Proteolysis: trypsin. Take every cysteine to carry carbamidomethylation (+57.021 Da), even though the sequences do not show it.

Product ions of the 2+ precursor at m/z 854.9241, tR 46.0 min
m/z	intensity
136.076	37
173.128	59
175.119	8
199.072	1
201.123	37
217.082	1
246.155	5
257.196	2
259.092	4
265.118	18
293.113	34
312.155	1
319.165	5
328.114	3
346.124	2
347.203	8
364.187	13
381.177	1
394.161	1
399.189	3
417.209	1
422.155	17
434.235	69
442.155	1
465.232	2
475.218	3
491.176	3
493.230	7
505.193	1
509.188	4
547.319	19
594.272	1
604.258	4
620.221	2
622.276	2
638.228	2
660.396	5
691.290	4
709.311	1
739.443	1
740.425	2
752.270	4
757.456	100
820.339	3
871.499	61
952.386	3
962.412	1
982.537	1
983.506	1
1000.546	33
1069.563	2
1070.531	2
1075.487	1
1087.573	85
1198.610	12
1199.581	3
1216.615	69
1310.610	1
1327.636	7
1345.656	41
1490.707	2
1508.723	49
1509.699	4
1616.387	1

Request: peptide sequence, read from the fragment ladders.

At charge 2+, a precursor m/z of 854.9241 gives a neutral mass of 1707.834 Da.

y series, C-terminal residue first, counted from water plus a proton (19.018):
y1 175.119: +156.101 = R
y2 246.155: +71.036 = A
y3 347.203: +101.048 = T
y4 434.235: +87.032 = S
y5 547.319: +113.084 = L/I
y7 757.456: +210.137 = a gap (could be L/I + P, in either order)
y8 871.499: +114.043 = N
y9 1000.546: +129.047 = E
y10 1087.573: +87.027 = S
y11 1216.615: +129.042 = E
y12 1345.656: +129.041 = E
y13 1508.723: +163.067 = Y
Last y ion to MH+: 200.12 = a gap (could be L/I + S, or T + V, in either order)

Start at 1.007 (a proton) and follow the b series from the N-terminus:
b2 201.123: +200.116 = a gap (could be L/I + S, or T + V, in either order)
b3 364.187: +163.064 = Y
b4 493.230: +129.043 = E
b5 622.276: +129.046 = E
b ion 952.386: +330.110 = residues not identified by this step

From these steps alone: <gap 200.116>YEESEN<gap 210.137>LSTAR. L stands for leucine or isoleucine, which have the same mass.

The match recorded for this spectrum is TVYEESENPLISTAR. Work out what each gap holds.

Gap 200.116 -> TV (200.116)
Gap 210.137 -> PL (210.137)
Peptide mass: 1707.832 Da (calculated).

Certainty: 0.99
Ion assignments: 136.076 -> imm. Y; 173.128 -> a2; 175.119 -> y1; 199.072 -> int ES-H2O; 201.123 -> b2; 217.082 -> int ES; 246.155 -> y2; 259.092 -> int EE; 265.118 -> int YE-CO; 293.113 -> int YE; 328.114 -> int EES-H2O; 346.124 -> int EES; 347.203 -> y3; 364.187 -> b3; 417.209 -> y4-NH3; 422.155 -> int YEE; 434.235 -> y4; 465.232 -> a4; 475.218 -> b4-H2O; 493.230 -> b4; 509.188 -> int YEES; 547.319 -> y5; 594.272 -> a5; 604.258 -> b5-H2O; 622.276 -> b5; 691.290 -> b6-H2O; 739.443 -> y7-H2O; 740.425 -> y7-NH3; 757.456 -> y7; 820.339 -> b7-H2O; 871.499 -> y8; 952.386 -> b8; 982.537 -> y9-H2O; 983.506 -> y9-NH3; 1000.546 -> y9; 1069.563 -> y10-H2O; 1087.573 -> y10; 1198.610 -> y11-H2O; 1199.581 -> y11-NH3; 1216.615 -> y11; 1327.636 -> y12-H2O; 1345.656 -> y12; 1490.707 -> y13-H2O; 1508.723 -> y13